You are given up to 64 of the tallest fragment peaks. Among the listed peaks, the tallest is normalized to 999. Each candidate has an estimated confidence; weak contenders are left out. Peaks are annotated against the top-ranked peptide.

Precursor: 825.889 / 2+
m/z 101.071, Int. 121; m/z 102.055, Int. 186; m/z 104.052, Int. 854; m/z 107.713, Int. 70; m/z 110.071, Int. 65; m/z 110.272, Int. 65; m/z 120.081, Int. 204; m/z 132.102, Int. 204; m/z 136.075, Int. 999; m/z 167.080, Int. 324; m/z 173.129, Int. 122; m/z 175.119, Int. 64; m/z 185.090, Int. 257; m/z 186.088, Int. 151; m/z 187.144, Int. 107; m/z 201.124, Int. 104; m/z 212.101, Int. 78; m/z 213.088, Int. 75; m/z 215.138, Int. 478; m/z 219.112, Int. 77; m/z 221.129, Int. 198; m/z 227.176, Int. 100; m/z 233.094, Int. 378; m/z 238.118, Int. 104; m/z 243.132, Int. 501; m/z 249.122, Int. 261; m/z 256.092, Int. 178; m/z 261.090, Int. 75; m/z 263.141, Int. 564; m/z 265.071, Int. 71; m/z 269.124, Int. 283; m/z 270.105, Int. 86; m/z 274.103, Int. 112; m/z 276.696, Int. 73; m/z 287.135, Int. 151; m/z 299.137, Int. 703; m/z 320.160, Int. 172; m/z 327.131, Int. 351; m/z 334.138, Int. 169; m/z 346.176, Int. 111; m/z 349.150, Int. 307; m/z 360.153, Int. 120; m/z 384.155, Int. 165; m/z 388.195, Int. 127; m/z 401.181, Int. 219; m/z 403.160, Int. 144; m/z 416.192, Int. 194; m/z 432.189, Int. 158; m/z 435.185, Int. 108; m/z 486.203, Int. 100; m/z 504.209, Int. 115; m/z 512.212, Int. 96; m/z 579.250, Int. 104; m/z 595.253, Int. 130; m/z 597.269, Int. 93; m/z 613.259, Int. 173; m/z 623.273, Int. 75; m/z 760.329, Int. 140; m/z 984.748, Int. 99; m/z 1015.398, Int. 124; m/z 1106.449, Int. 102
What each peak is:
ion	m/z
y1 +L	132.102
y2 +M	263.141
b2 +YY	327.131
b3 +G	384.155
b4 +Q	512.212
b5 +T	613.259
b6 +F	760.329
b5-18	595.253
b9-18	1015.398
a2	299.137
internal ADS-18	256.092
internal GQT-18	269.124
internal ADS	274.103
internal GQT	287.135
internal TFA	320.160
internal FAD	334.138
internal YGQ	349.150
internal TFAD	435.185
immonium Q	101.071
immonium E	102.055
immonium M	104.052
immonium F	120.081
immonium Y	136.075
Sequences that fit: {"YYGQTFADSILEML": "99%"}
Modifications: none | Chemical formula: C76H111N15O24S | Intensity explained: 53% | Cleavages seen: 7 of 13 | Precursor neutral mass: 1649.763 Da | Peptide ends: one end was not made by the enzyme | Order not shown by the fragments: A7-E12

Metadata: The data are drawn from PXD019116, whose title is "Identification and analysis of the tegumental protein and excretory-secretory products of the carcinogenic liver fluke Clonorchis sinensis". Species listed for the study: Rattus norvegicus and Clonorchis sinensis. The sample: time: adult stage. Protein cleavage by trypsin. Data were collected on LTQ Orbitrap Elite.